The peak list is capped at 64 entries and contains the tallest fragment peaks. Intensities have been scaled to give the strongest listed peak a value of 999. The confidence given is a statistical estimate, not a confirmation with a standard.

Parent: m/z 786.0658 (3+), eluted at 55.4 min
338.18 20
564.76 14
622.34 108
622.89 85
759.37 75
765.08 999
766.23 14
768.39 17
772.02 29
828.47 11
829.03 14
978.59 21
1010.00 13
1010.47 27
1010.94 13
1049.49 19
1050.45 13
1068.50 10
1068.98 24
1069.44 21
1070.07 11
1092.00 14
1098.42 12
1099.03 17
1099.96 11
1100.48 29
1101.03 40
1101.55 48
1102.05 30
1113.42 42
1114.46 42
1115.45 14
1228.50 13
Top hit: (tmtpro)-REPTQIVDGNQISM(ox)EYR (high, 90%)
Modifications: a TMTpro tag on the N-terminus and oxidation on M14; Molecular formula: C93[13C]7H163N27[15N]2O34S; Calculated monoisotopic mass: 2355.1813 Da; Share of listed intensity explained: 13%; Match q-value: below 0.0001; Protein: Secreted tripeptidyl aminopeptidase (KY5_2903c, A0A291Q868); Order not fixed by the main ion series: R1-V7, G9-Q11, I12-E15, Y16-R17
Labelled peaks: 622.34 is b8^2+ | 1113.42 is y9 | 772.02 is b11^2+ | 1010.47 is b15^2+ | 338.18 is y2 | 1228.50 is y10

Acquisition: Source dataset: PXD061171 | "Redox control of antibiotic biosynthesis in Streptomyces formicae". The sample was prepared from Streptomyces formicae. The sample: material: whole-cell biomass; medium: SFM agar; time: 5 days growth. The sample was digested using trypsin. The instrument was Orbitrap Eclipse, and the fragmentation method was CID. Fragment tolerance: 0.5 m/z.